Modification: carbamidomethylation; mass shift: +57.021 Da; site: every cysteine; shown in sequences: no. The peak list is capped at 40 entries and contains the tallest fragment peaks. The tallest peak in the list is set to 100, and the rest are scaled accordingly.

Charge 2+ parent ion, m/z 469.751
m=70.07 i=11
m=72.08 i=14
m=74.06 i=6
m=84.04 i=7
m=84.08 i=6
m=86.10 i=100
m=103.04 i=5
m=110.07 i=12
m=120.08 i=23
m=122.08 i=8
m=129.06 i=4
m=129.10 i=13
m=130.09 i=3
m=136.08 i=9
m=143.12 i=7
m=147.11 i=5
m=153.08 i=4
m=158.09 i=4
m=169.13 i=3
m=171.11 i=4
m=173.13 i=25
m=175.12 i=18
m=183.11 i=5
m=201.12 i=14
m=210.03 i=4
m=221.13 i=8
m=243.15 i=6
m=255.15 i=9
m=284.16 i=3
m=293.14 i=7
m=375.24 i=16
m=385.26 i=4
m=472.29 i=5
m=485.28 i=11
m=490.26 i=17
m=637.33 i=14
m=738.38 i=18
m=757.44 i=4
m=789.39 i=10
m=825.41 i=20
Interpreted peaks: 175.12 -> y1+ | 375.24 -> y3+ | 490.26 -> y4+ | 637.33 -> y5+ | 738.38 -> y6+ | 825.41 -> y7+ | 201.12 -> b2+ | 158.09 -> y1-NH3+ | 183.11 -> b2-H2O+ | 284.16 -> b3-H2O+ | 173.13 -> a2+ | 72.08 -> imm(V) | 74.06 -> imm(T) | 86.10 -> imm(L/I) | 120.08 -> imm(F)
Peptide candidates: {"ISTFDVTR": "secure, 99%"}
Modified residues: none
Chemical formula: C41H67N11O14
Calculated mass: 937.4869 Da
Intensity explained: 64%
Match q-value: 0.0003
Measured neutral mass: 937.487 Da
Order not fixed by the main ion series: V6-T7

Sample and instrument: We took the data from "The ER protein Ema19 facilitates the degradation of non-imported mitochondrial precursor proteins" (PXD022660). Species listed for the study: Chlamydomonas reinhardtii and Saccharomyces cerevisiae. Conditions of this sample: material: cell lysate; medium: full medium with 2% glucose; extract: GFP-Trap co-immunoprecipitation, on-bead tryptic digest. The peptides come from proteins digested with trypsin. What were the spectra measured on? Q Exactive HF. Note that fragments of known charge are reported as if singly charged.